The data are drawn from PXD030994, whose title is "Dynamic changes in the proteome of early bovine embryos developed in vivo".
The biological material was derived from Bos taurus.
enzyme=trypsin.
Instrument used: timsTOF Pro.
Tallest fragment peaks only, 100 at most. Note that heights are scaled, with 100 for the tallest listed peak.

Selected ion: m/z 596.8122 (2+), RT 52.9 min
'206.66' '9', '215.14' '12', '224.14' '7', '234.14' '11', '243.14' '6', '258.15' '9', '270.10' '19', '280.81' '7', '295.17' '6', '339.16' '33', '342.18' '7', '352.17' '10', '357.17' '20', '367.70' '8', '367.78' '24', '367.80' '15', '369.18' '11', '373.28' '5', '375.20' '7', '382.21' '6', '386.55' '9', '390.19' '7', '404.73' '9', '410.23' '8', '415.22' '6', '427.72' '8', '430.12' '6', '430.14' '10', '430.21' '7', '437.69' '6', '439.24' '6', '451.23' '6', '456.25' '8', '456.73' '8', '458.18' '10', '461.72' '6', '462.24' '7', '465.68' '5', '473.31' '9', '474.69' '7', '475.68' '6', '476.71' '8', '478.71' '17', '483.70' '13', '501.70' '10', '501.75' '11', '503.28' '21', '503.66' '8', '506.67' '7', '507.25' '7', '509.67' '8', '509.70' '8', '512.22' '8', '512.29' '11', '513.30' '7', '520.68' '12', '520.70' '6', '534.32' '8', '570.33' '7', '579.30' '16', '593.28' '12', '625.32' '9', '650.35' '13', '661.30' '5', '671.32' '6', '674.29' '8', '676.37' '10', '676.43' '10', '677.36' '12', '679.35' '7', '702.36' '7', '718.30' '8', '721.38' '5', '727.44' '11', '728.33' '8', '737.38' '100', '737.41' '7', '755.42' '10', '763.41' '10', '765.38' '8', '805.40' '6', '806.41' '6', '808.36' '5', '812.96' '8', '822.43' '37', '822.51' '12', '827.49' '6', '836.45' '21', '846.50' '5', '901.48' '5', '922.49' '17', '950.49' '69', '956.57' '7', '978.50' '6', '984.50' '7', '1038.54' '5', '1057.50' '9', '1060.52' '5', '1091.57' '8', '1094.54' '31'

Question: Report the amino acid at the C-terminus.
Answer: Lysine, written K.

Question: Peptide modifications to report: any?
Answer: No reportable modification.

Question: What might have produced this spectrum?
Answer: ELNVSFINEK
Reliability: secure, 99%

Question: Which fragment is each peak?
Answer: a2 (215.14), b2 (243.14), y2-H2O (258.15), b3-H2O (339.16), b3 (357.17), int(FIN) (375.20), y3 (390.19), b4 (456.25), y4 (503.28), y5 (650.35), y6 (737.38), y7 (836.45), y8 (950.49)

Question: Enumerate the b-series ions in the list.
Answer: b2, b3 and b4.